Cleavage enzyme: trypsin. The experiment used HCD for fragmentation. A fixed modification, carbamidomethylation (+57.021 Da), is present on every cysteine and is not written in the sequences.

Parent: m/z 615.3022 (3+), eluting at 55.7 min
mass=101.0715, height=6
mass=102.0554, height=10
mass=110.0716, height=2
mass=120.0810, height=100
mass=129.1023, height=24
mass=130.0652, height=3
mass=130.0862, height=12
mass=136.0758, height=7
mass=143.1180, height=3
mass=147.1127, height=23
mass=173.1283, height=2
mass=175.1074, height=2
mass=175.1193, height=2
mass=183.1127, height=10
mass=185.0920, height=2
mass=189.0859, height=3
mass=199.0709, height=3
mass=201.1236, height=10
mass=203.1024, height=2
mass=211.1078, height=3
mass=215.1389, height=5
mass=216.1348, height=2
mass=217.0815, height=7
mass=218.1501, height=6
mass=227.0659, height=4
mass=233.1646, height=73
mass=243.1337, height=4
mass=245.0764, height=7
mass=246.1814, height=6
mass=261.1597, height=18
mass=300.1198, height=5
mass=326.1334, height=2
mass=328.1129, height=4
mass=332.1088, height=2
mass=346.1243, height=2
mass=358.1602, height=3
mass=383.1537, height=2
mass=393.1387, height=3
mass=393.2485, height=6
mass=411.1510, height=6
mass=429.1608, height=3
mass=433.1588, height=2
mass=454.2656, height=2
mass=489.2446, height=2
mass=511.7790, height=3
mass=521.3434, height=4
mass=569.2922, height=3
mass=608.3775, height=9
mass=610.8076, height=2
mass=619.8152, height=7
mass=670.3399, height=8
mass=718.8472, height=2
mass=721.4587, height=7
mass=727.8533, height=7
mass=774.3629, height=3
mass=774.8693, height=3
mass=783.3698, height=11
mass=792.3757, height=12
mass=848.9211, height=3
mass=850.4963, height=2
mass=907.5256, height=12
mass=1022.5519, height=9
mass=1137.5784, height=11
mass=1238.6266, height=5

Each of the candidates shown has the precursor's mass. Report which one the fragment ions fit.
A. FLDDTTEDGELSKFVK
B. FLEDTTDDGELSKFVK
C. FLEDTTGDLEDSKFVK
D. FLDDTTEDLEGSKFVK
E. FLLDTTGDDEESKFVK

The answer is FLEDTTDDGELSKFVK, option B.

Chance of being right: 99%
Fragment matches:
m/z 120.0810: immonium F
m/z 233.1646: a2
m/z 129.1023: y1-H2O
m/z 147.1127: y1
m/z 261.1597: b2
m/z 792.3757: y14 2+
m/z 907.5256: y8
m/z 130.0862: y1-NH3
m/z 1137.5784: y10
m/z 783.3698: y14-H2O 2+
m/z 183.1127: int(LS-H2O)
m/z 102.0554: immonium E
m/z 201.1236: int(LS)
m/z 1022.5519: y9
m/z 608.3775: y5
m/z 670.3399: y12 2+
m/z 619.8152: y11 2+
m/z 245.0764: int(ED)
m/z 721.4587: y6
m/z 727.8533: y13 2+
m/z 217.0815: int(DT)
m/z 246.1814: y2
m/z 393.2485: y3
m/z 1238.6266: y11
m/z 215.1389: int(LE-CO)
m/z 227.0659: int(ED-H2O)
m/z 328.1129: int(EDT-H2O)
m/z 521.3434: y4
m/z 243.1337: int(LE)
m/z 511.7790: y9 2+
m/z 569.2922: y10 2+
m/z 199.0709: int(DT-H2O)
m/z 848.9211: y15 2+
m/z 189.0859: int(DT-CO)
m/z 358.1602: int(LED)
m/z 185.0920: int(TT-H2O)
m/z 216.1348: int(SK)
m/z 332.1088: int(TDD)
m/z 454.2656: y8 2+
m/z 610.8076: y11-H2O 2+
m/z 433.1588: int(DTTD)
m/z 173.1283: int(LS-CO)
m/z 718.8472: y13-H2O 2+
m/z 346.1243: int(EDT)
m/z 203.1024: int(TT)
m/z 175.1074: int(TT-CO)
m/z 850.4963: y7